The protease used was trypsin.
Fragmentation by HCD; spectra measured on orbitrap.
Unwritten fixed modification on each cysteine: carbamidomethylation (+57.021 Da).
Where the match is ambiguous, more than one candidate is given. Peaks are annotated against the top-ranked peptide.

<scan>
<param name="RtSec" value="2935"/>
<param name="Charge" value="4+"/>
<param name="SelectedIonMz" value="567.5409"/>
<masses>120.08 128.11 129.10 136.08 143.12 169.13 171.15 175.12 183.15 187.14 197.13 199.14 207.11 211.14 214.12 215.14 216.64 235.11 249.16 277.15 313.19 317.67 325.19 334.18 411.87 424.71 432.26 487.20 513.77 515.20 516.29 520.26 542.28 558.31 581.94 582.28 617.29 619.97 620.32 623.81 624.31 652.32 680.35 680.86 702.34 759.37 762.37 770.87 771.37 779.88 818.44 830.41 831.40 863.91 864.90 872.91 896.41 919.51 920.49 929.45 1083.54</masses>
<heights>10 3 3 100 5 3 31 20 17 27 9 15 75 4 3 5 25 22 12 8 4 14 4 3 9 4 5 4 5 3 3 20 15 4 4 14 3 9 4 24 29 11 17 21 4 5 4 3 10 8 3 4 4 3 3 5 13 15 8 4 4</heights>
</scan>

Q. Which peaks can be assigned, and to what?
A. y1 +R (175.12), y3 +TR (432.26), y3++ (216.64), y5++ +SD (317.67), y7++ +VD (424.71), y11++ (617.29), y11+++ (411.87), y14++ +PID (779.88), y14+++ (520.26), y16++ +GQ(+0.98) (872.91), y16+++ (582.28), y17++ +L (929.45), y17+++ (619.97), y18+++ +P (652.32), b2 +VV (199.14), b3 +N (313.19), y7-H2O (830.41), y7-NH3 (831.40), y14-H2O++ (770.87), y14-NH3++ (771.37), y16-H2O++ (863.91), a2 (171.15), int NPL (325.19)

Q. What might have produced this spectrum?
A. VVNPLGQ(+0.98)PIDGRGDVDSDTRR
Match confidence: 0.95
Other candidates: none

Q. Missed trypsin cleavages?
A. 2; cleavage was missed after R12 and R20.

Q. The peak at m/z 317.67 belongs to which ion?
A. At m/z 317.67: y5++, corresponding to the last 5 residues (SDTRR), charge 2+.

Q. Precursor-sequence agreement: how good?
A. Calculated m/z 567.5398 implies an error of +1.9 ppm.

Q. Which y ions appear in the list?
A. y1, y3, y5, y7, y11, y14, y16, y17 and y18.